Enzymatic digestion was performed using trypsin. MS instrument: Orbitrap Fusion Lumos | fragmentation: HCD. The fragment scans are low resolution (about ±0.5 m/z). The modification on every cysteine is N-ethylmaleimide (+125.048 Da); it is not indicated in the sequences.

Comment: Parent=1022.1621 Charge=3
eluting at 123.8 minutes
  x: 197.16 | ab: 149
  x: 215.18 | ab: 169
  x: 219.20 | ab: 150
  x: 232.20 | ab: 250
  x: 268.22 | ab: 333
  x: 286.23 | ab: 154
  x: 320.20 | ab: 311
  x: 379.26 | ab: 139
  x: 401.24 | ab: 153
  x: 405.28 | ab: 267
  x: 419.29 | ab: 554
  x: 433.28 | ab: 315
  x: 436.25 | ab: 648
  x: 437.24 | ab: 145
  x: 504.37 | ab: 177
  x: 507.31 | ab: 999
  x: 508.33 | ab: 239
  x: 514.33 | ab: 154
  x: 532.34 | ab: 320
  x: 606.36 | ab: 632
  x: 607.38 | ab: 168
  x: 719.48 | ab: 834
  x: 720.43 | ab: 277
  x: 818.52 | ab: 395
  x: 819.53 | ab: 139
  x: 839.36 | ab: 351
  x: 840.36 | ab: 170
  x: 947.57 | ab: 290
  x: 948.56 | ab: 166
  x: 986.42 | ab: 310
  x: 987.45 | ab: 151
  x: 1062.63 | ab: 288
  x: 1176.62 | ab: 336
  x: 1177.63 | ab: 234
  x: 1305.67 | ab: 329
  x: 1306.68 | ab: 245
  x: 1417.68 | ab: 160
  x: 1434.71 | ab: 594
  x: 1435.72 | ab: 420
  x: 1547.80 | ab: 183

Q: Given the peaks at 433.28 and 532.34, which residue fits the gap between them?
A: Subtraction gives 99.06, which matches the residue mass of valine (V) (99.07).

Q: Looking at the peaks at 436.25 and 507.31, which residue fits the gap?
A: Spacing 71.06 -> alanine (A), residue mass 71.04.

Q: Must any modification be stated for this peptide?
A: None.

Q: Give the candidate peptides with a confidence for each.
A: ITAFVPNDGCLNFIEENDEVLVAGFGR, very strong, 99%

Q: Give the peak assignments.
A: [(507.31, "y5+"), (719.48, "y7+"), (436.25, "y4+"), (606.36, "y6+"), (1434.71, "y13+"), (1435.72, "y13+ 13C"), (818.52, "y8+"), (1176.62, "y11+"), (268.22, "b3-H2O+"), (1305.67, "y12+"), (532.34, "b5+"), (433.28, "b4+"), (947.57, "y9+"), (1062.63, "y10+"), (720.43, "y7+ 13C"), (405.28, "a4+"), (232.20, "y2+"), (1306.68, "y12+ 13C"), (508.33, "y5+ 13C"), (1177.63, "y11+ 13C"), (1547.80, "y14+"), (504.37, "a5+"), (215.18, "b2+"), (607.38, "y6+ 13C"), (948.56, "y9+ 13C"), (514.33, "b5-H2O+"), (286.23, "b3+"), (197.16, "b2-H2O+"), (437.24, "y4+ 13C"), (819.53, "y8+ 13C"), (379.26, "y3+")]

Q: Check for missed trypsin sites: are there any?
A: The peptide contains none.